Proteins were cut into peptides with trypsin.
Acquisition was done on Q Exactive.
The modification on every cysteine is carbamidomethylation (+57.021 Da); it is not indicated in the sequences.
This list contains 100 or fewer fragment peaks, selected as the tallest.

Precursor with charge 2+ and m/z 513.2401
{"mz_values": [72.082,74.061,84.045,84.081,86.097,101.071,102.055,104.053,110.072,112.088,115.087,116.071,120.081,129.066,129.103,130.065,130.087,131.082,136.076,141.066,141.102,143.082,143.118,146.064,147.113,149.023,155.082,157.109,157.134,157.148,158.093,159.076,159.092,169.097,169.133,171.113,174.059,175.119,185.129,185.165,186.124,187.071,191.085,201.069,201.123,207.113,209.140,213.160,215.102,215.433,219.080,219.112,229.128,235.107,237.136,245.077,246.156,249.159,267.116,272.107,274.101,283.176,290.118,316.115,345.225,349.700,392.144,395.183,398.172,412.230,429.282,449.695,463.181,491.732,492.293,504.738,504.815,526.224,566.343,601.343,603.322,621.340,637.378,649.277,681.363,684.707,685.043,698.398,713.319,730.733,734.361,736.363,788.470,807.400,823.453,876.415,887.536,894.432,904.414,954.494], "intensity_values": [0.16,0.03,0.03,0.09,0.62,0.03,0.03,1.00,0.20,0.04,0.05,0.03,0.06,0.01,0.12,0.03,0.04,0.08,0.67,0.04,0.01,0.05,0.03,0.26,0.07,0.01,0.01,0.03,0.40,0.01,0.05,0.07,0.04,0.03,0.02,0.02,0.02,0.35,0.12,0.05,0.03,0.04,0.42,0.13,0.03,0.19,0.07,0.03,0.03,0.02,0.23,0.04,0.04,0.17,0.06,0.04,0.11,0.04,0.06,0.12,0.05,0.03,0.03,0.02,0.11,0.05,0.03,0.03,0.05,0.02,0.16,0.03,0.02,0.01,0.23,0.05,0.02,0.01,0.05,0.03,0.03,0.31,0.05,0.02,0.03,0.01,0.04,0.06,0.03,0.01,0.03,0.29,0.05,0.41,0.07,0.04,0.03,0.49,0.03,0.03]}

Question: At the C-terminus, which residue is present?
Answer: Arginine [R].

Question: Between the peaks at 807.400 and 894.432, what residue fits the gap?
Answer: Measured gap 87.032 versus residue mass 87.032: a match to serine (S).

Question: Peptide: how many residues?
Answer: Length: 9 residues.

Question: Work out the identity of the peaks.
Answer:
* 175.12 = y_1 +R
* 246.16 = y_2 +A
* 345.23 = y_3 +V
* 492.29 = y_4 +F
* 621.34 = y_5 +E
* 736.36 = y_6 +D
* 807.40 = y_7 +A
* 894.43 = y_8 +S
* 219.08 = b_2 +MS
* 290.12 = b_3 +A
* 157.11 = y_1-H2O
* 158.09 = y_1-NH3
* 229.13 = y_2-NH3
* 603.32 = y_5-H2O
* 876.42 = y_8-H2O
* 201.07 = b_2-H2O
* 272.11 = b_3-H2O
* 191.09 = a_2
* 131.08 = internal SA-CO
* 141.07 = internal SA-H2O
* 143.12 = internal VA-CO
* 159.08 = internal SA
* 171.11 = internal VA
* 187.07 = internal AD
* 245.08 = internal DE
* 274.10 = internal SAD
* 316.12 = internal ADE
* 392.14 = internal DEF
* 463.18 = internal ADEF
* 72.08 = imm. V
* 84.05 = imm. E-H2O
* 102.06 = imm. E
* 104.05 = imm. M
* 112.09 = imm. R-NH3
* 120.08 = imm. F

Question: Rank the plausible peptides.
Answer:
1. MSADEFVAR [0.99]

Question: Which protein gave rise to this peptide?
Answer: Penicillin-binding protein (FRAAL0627, Q0RT02), residues 168 to 176.

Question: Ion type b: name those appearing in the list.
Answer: b2 and b3.